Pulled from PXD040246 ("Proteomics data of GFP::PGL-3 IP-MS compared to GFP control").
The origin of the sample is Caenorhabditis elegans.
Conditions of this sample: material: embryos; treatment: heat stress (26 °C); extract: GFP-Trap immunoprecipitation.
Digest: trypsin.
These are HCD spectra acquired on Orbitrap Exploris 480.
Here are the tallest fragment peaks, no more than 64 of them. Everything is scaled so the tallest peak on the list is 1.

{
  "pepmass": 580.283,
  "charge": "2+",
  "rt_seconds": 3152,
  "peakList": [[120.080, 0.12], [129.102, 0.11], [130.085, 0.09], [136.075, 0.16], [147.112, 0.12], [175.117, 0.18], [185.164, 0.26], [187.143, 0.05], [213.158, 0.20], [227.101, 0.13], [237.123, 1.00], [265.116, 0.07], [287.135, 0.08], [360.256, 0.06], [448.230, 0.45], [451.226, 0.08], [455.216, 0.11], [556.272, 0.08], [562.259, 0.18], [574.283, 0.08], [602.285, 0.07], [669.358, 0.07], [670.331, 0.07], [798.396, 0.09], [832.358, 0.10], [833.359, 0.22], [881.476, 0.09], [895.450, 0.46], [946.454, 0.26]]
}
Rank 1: TYPELDFFK
Reliability: 90%
PTMs: none
Chemical formula: C57H78N10O16
Theoretical neutral mass: 1158.5597 Da
Explained intensity: 59%
Cleavages seen: 5 of 8
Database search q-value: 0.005
Protein: Rab GTPase-activating protein eat-17 (eat-17, S6F527)
Residues: 219-227
Organism: Caenorhabditis elegans
Order not fixed by the main ion series: T1-Y2, D6-F8
Fragment annotation: 120.080 is Imm-F; 129.102 is y(1)-H2O; 130.085 is y(1)-NH3; 136.075 is Imm-Y; 147.112 is y(1); 227.101 is int PE; 237.123 is a(2); 265.116 is b(2); 448.230 is y(7) 2+; 556.272 is y(4); 669.358 is y(5); 798.396 is y(6); 895.450 is y(7)